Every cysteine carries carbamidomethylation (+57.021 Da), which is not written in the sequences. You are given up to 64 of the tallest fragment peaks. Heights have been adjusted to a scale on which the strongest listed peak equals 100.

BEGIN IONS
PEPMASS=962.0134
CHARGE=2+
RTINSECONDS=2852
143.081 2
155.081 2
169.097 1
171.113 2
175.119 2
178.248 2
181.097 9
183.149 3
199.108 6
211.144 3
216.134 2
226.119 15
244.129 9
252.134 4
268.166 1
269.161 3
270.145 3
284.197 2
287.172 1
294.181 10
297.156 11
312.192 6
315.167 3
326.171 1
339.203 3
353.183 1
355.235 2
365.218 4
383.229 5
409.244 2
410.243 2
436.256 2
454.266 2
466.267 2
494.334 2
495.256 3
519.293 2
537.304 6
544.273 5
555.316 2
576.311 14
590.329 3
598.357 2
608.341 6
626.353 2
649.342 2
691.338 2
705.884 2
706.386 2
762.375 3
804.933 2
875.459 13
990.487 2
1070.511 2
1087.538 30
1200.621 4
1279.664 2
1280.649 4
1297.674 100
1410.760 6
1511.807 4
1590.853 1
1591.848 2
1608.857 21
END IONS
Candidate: AATAPTLPLPDLADNSSLR
Chance of being right: 99%
Formula: C83H139N23O29
Precursor mass error: +0.7 ppm
Intensity explained: 89%
Backbone bonds with an ion: 14 of 18
Precursor neutral mass: 1922.012 Da
Stretches of unproven order: N15-L18
Labelled peaks: 143.081 is b2+, 169.097 is int AP, 171.113 is int PT-CO, 175.119 is y1+, 181.097 is int PT-H2O, 183.149 is int LP-CO, 199.108 is int PT, 211.144 is int LP, 216.134 is a3+, 226.119 is b3-H2O+, 244.129 is b3+, 252.134 is int TAP-H2O, 270.145 is int TAP, 287.172 is a4+, 294.181 is int PTL-H2O, 297.156 is b4-H2O+, 312.192 is int PTL, 315.167 is b4+, 326.171 is int LPD, 383.229 is int APTL, 409.244 is int PTLP, 495.256 is b6-H2O+, 544.273 is y10++, 576.311 is y5+, 598.357 is a7+, 608.341 is b7-H2O+, 626.353 is b7+, 649.342 is y12++, 691.338 is y6+, 705.884 is y13++, 706.386 is y13++ M+1, 762.375 is y7+, 804.933 is y15++, 875.459 is y8+, 990.487 is y9+, 1070.511 is y10-NH3+, 1087.538 is y10+, 1200.621 is y11+, 1279.664 is y12-H2O+, 1280.649 is y12-NH3+, 1297.674 is y12+, 1410.760 is y13+, 1511.807 is y14+, 1590.853 is y15-H2O+, 1591.848 is y15-H2O+ M+1, 1608.857 is y15+

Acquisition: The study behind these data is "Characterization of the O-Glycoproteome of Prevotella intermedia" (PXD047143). The origin of the sample is Prevotella intermedia ATCC 25611 = DSM 20706. Recorded for this sample: strain: ATCC 25611. Proteins were cut into peptides with trypsin. Measured on Orbitrap Fusion Lumos.